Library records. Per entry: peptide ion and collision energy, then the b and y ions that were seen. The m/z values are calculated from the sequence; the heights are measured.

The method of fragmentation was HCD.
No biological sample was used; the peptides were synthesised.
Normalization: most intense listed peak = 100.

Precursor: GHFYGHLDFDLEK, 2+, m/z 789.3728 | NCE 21
147.113  24.0 [y1]
195.088  100.0 [b2]
276.155  19.0 [y2]
342.156  89.0 [b3]
389.239  44.0 [y3]
504.266  7.0 [y4]
505.219  34.0 [b4]
562.241  24.0 [b5]
595.257  11.0 [b10^2+]
651.335  45.0 [y5]
651.799  17.0 [b11^2+]
692.333  89.0 [y11^2+]
699.300  19.0 [b6]
716.320  52.0 [b12^2+]
760.862  16.0 [y12^2+]
766.362  25.0 [y6]
812.384  26.0 [b7]
879.446  17.0 [y7]
927.411  36.0 [b8]
1016.505  28.0 [y8]
1073.526  55.0 [y9]
1189.506  34.0 [b10]
1236.589  79.0 [y10]
1302.590  18.0 [b11]
1383.658  84.0 [y11]
1431.633  26.0 [b12]

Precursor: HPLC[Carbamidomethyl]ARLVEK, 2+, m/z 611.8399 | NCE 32
147.113  16.0 [y1]
235.119  54.0 [b2]
276.155  8.0 [y2]
438.242  3.0 [y7^2+]
474.266  4.0 [b8^2+]
488.308  2.0 [y4]
538.787  55.0 [b9^2+]
543.310  100.0 [y9^2+]
644.409  2.0 [y5]
715.446  7.0 [y6]
875.477  31.0 [y7]
947.524  16.0 [b8]
988.561  46.0 [y8]
1076.567  3.0 [b9]
1085.614  77.0 [y9]

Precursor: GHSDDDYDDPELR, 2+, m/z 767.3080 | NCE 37
175.119  12.0 [y1]
195.088  59.0 [b2]
282.120  8.0 [b3]
288.203  29.0 [y2]
397.147  3.0 [b4]
512.174  2.0 [b5]
514.298  100.0 [y4]
627.201  2.0 [b6]
629.325  8.0 [y5]
744.352  2.0 [y6]
907.416  7.0 [y7]
1020.318  2.0 [b9]
1022.443  5.0 [y8]
1137.469  4.0 [y9]
1252.496  5.0 [y10]
1339.528  13.0 [y11]

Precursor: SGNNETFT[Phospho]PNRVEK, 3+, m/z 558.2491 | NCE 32
145.061  55.0 [b2]
147.113  83.0 [y1]
259.104  8.0 [b3]
276.155  19.0 [y2]
371.714  62.0 [y6^2+]
462.221  18.0 [y7^2+]
535.755  24.0 [y8^2+]
586.279  48.0 [y9^2+]
645.368  9.0 [y5]
707.822  36.0 [y11^2+]
742.421  100.0 [y6]
764.843  10.0 [y12^2+]
793.354  11.0 [y13^2+]
923.435  9.0 [y7]

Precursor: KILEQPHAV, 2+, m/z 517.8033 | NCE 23
118.086  2.0 [y1]
189.123  9.0 [y2]
242.186  19.0 [b2]
326.182  7.0 [y3]
355.270  9.0 [b3]
423.235  35.0 [y4]
423.745  85.0 [b7^2+]
453.756  4.0 [y8^2+]
459.264  100.0 [b8^2+]
484.313  15.0 [b4]
551.294  19.0 [y5]
612.372  17.0 [b5]
680.336  28.0 [y6]
709.424  4.0 [b6]
793.420  99.0 [y7]
846.483  16.0 [b7]
906.504  60.0 [y8]

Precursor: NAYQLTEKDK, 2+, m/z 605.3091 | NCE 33
147.113  31.5 [y1]
186.087  97.8 [b2]
262.140  23.6 [y2]
349.151  77.5 [b3]
390.235  36.0 [y3]
431.237  7.9 [y7^2+]
477.209  12.4 [b4]
512.769  62.9 [y8^2+]
519.277  21.4 [y4]
548.288  39.3 [y9^2+]
590.293  7.9 [b5]
620.325  68.6 [y5]
733.409  96.6 [y6]
861.468  68.6 [y7]
1024.531  100.0 [y8]
1095.568  6.7 [y9]

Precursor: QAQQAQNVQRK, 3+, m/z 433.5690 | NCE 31
147.113  7.0 [y1]
200.103  48.0 [b2]
303.214  13.0 [y2]
322.696  14.0 [y5^2+]
328.162  13.0 [b3]
386.725  17.0 [y6^2+]
422.243  86.0 [y7^2+]
431.272  64.0 [y3]
486.273  39.0 [y8^2+]
530.341  42.0 [y4]
550.302  16.0 [y9^2+]
644.384  100.0 [y5]
772.442  16.0 [y6]
843.480  27.0 [y7]

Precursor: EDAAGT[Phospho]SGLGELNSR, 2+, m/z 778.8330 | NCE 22
175.119  9.0 [y1]
245.077  6.0 [b2]
262.151  16.0 [y2]
316.114  19.0 [b3]
376.194  25.0 [y3]
387.151  21.0 [b4]
444.173  11.0 [b5]
489.278  43.0 [y4]
585.761  8.0 [y11^2+]
618.321  15.0 [y5]
621.280  32.0 [y12^2+]
656.798  47.0 [y13^2+]
675.342  100.0 [y6]
788.426  20.0 [y7]
845.448  53.0 [y8]
882.324  10.0 [b9]
932.480  42.0 [y9]
1068.388  9.0 [b11]
1113.494  15.0 [y10]
1170.515  45.0 [y11]
1241.552  17.0 [y12]
1295.515  5.0 [b13]

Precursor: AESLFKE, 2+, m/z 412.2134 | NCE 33
148.060  19.0 [y1]
201.087  92.9 [b2]
268.658  2.4 [y4^2+]
276.155  100.0 [y2]
288.119  14.3 [b3]
423.224  78.6 [y3]
536.308  14.3 [y4]
623.340  59.5 [y5]
752.383  7.1 [y6]